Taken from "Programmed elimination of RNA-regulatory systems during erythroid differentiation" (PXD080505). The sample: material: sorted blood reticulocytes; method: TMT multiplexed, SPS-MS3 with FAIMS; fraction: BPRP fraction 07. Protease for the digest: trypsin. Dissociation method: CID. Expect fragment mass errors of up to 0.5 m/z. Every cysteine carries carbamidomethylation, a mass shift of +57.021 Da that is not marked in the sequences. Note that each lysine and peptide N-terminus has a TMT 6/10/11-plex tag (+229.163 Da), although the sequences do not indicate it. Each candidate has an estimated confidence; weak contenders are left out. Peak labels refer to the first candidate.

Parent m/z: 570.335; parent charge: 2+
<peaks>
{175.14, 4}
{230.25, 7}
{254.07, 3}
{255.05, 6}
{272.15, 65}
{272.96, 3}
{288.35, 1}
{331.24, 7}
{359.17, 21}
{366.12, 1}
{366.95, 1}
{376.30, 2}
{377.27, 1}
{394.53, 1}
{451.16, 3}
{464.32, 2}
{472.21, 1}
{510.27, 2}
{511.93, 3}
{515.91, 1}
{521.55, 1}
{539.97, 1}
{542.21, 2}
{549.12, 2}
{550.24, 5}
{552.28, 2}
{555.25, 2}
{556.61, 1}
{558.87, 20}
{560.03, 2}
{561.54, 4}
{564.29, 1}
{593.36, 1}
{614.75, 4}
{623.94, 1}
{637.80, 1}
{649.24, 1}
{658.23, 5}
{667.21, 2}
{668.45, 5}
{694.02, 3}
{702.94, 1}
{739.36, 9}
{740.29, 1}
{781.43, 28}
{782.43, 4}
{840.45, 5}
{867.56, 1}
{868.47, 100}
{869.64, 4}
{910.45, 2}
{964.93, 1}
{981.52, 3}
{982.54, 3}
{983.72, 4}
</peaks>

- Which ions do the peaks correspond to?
  y1 175.14; y2 272.15; y7 781.43; b1 359.17; b3 555.25; b4 668.45; b5 739.36; b6 868.47; y2-H2O 254.07; y2-NH3 255.05; a1 331.24; a6 840.45; precursor-H2O(2+) 561.54; b5 isotope 740.29; y7 isotope 782.43; b6 isotope 869.64

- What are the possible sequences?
  EPVLAEPR
Probability: 95%

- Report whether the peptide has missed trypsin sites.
  There are none.

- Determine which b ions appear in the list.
  b1, b3, b4, b5 and b6.